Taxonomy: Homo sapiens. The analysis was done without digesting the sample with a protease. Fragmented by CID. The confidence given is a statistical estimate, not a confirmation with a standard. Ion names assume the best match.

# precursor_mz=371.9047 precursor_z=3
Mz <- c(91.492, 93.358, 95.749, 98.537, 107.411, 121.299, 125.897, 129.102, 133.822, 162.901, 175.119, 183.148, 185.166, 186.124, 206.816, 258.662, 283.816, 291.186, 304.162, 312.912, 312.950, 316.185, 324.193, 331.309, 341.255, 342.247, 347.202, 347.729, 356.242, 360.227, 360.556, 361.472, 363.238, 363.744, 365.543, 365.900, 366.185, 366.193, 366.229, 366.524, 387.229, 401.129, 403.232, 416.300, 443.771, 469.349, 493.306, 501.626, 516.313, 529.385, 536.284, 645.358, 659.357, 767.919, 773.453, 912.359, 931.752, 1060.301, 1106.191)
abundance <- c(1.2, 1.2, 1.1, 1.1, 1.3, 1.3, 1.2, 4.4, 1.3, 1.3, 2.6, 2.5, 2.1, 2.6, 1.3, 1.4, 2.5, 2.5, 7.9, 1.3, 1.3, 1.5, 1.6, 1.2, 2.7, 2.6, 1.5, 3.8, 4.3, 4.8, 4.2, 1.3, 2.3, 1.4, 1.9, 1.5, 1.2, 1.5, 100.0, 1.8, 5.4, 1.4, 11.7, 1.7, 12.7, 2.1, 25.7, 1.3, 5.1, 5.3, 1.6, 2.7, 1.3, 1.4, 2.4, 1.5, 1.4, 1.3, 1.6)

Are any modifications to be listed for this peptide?
None.

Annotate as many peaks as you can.
mz,ion
175.119,y1
304.162,y2
403.232,y3
516.313,y4
258.662,y4(2+)
645.358,y5
773.453,y6
387.229,y6(2+)
443.771,y7(2+)
493.306,y8(2+)
341.255,b3
469.349,b4
356.242,b6(2+)
291.186,b5-17(2+)
347.729,b6-17(2+)
365.900,prec-18(3+)
366.229,prec-17(3+)

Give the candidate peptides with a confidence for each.
KVLKEIVER (prob. 99%)

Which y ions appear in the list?
y1, y2, y3, y4, y5, y6, y7 and y8.